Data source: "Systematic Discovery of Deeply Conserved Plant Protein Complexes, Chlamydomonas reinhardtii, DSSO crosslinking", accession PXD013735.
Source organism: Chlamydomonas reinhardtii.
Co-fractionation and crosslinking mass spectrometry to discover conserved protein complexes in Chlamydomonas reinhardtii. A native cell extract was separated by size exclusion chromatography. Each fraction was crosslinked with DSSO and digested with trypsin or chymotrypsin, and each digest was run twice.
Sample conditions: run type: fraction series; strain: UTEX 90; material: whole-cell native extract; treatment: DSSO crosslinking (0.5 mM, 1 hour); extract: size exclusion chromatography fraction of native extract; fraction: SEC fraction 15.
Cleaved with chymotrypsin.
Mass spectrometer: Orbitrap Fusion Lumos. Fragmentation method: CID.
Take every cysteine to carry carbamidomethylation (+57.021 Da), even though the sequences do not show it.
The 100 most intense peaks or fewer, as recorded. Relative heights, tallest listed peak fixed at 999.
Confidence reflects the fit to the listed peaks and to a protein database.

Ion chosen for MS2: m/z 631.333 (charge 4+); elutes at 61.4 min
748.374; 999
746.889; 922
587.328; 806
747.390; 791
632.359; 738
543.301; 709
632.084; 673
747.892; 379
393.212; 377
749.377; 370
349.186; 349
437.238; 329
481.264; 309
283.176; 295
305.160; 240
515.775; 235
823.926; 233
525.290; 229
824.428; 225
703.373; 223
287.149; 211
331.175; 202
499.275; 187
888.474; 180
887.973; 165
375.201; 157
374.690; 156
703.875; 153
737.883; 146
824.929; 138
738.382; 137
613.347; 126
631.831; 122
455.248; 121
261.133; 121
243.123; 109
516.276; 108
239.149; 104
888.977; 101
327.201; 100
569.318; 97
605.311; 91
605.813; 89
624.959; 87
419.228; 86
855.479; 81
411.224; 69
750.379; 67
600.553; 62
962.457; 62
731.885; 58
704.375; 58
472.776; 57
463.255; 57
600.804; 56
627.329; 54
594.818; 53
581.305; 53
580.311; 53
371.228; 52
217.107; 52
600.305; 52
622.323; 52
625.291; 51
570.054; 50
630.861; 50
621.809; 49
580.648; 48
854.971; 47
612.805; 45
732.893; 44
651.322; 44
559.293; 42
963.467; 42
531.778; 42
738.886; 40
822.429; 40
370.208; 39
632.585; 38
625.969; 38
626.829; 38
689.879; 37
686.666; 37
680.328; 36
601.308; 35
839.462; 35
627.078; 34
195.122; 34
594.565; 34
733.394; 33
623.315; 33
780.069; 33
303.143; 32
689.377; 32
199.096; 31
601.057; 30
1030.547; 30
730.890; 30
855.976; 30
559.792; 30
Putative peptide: RTRFPQFEFPVSPGKPGQRSGF (confidence 90%)
Cleavages seen: 8 of 21; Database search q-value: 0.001; Protein: Phosphoglycerate mutase (CHLRE_06g293150v5, A0A2K3DQE1); Residues: 244-265; Order not shown by the fragments: R1-P5, Q6-E8, P10-V11, P13-G14, G17-F22
Annotated peaks:
- internal PGK, 283.176
- internal SPGK, 370.208
- y7(2+), 374.690
- y10(2+), 515.775
- y10(2+) 13C, 516.276
- b8(2+), 531.778
- y11(2+), 559.293
- y11(2+) 13C, 559.792
- b9(2+), 605.311
- b9(2+) 13C, 605.813
- y17(3+), 622.323
- prec-H2O(4+), 626.829
- prec-NH3(4+), 627.078
- prec-NH3(4+) 13C, 627.329
- y6, 651.322
- b11(2+), 703.373
- b11(2+) 13C, 703.875
- b11(2+) 13C2, 704.375
- y14(2+), 730.890
- b12-H2O(2+), 737.883
- b12-H2O(2+) 13C, 738.382
- b12-H2O(2+) 13C2, 738.886
- b12(2+), 746.889
- b12(2+) 13C, 747.390
- b12(2+) 13C2, 747.892
- y7, 748.374
- y7 13C, 749.377
- y7 13C2, 750.379
- b14(2+), 823.926
- b14(2+) 13C, 824.428
- b14(2+) 13C2, 824.929
- b15(2+), 887.973
- b15(2+) 13C, 888.474
- b15(2+) 13C2, 888.977
- y10, 1030.547